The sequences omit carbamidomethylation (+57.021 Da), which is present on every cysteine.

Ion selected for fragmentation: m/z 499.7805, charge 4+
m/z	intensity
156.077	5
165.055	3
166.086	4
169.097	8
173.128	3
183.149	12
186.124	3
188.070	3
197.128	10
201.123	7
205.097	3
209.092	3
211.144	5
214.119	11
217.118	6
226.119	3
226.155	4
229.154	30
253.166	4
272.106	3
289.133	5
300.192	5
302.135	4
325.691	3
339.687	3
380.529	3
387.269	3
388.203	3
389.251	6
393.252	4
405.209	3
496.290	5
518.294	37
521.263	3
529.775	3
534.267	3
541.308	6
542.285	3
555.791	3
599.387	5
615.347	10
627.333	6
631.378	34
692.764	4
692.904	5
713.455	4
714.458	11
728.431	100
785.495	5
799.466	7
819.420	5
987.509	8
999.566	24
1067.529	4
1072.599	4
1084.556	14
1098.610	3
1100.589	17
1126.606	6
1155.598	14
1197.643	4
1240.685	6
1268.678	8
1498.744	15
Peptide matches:
#1 KCKVNNKDLPAPIERTI: 0.99
Modifications: only the fixed ones
Calculated mass: 1995.0935 Da
Mass error: -0.3 ppm
Matched intensity: 52%
Precursor neutral mass: 1995.093 Da
Cleavage: one end was not made by the enzyme
Peak annotations: 169.10: internal PA | 183.15: internal LP-28 | 186.12: y3-18^2+ | 211.14: internal LP | 214.12: internal VN | 272.11: b2-17 | 289.13: b2 | 388.20: internal CKV | 389.25: y3 | 496.29: internal PIER | 518.29: y4 | 542.29: b9-17^2+ | 631.38: y5 | 728.43: y6 | 799.47: y7 | 987.51: b8 | 1072.60: a9 | 1100.59: b9 | 1197.64: b10 | 1240.69: a11 | 1268.68: b11

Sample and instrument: Taxonomy: Caenorhabditis elegans. Conditions of this sample: strain: syp-4::ha(ie29); gfp::cosa-1(meIs8); genotype: HA-tagged SYP-4, GFP-tagged COSA-1; material: meiotic nuclei from germline; time: young adult (48 hours after L1); medium: peptone-enriched nematode growth medium with E. coli OP50; treatment: bait: anti-HA antibody (SYP-4::HA); extract: anti-HA immunoprecipitation, in-gel digestion. Peptides were produced with chymotrypsin as the protease.